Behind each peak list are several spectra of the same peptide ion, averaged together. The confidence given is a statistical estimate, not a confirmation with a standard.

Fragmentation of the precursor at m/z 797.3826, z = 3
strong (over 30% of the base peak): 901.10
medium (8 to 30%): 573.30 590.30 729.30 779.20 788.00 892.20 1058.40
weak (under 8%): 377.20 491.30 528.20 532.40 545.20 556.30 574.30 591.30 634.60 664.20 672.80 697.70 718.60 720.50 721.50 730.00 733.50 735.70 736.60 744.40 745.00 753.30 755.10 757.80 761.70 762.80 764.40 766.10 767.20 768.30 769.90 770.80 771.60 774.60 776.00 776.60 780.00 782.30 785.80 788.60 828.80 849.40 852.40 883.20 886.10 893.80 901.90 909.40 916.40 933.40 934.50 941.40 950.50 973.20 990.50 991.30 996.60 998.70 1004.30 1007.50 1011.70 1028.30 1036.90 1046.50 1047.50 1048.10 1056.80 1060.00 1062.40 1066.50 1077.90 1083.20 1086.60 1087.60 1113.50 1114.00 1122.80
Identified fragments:
y8	849.40
y9 +F	996.60
y12^2 +M(ox)NS	672.80
y13^2 +L	729.30
y14^2 +V	779.20
y16^2 +PF	901.10
y17^2 +V	950.50
y18^2 +N	1007.50
b5	590.30
b8 +PFV	933.40
y16-H2O^2	892.20
b5-NH3	573.30
b8-NH3	916.40
b5-NH3 M+1	574.30
b5 M+1	591.30
b8 M+1	934.50
Hits:
* YNVNVPFVLM(ox)NSFNTDEATAK (confident, 99%)
Mods: oxidation on M10 | Intensity explained: 57% | Protein: Probable UTP--glucose-1-phosphate uridylyltransferase (fyu1, P78811) | Location: 155-175

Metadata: Derived from Schizosaccharomyces pombe. Fragmentation = CID. MS2 resolution: low (0.5 m/z tolerance).